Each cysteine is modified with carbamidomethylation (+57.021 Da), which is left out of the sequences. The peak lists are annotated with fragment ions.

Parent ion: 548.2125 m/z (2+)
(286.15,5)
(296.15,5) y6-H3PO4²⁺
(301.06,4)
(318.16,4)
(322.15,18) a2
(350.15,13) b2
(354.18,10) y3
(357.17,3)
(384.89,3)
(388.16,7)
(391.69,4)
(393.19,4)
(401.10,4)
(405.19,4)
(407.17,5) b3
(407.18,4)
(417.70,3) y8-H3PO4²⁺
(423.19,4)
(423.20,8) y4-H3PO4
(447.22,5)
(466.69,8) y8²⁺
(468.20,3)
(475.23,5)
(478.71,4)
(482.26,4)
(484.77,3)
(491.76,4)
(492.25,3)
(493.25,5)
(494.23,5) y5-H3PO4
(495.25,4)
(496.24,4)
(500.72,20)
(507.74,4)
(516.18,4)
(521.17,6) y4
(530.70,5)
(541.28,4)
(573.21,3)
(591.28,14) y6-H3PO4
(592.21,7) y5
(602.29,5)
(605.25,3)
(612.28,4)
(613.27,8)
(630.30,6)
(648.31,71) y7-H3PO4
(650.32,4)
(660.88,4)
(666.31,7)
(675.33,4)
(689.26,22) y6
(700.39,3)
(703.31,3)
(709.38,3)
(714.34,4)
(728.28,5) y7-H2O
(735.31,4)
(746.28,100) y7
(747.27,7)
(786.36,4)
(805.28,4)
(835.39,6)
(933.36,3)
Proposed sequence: YWGPAS[+79.9663]PTH 98%
Mods: phosphorylation on S6
Calculated mass: 1094.4223 Da
Intensity explained: 57%
Cleavages seen: 6 of 8
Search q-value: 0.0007
Neutral mass: 1094.410 Da
Stretches of unproven order: P7-H9

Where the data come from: Biological source: Homo sapiens. Proteins were digested with trypsin. Mass spectrometer used: autoflex.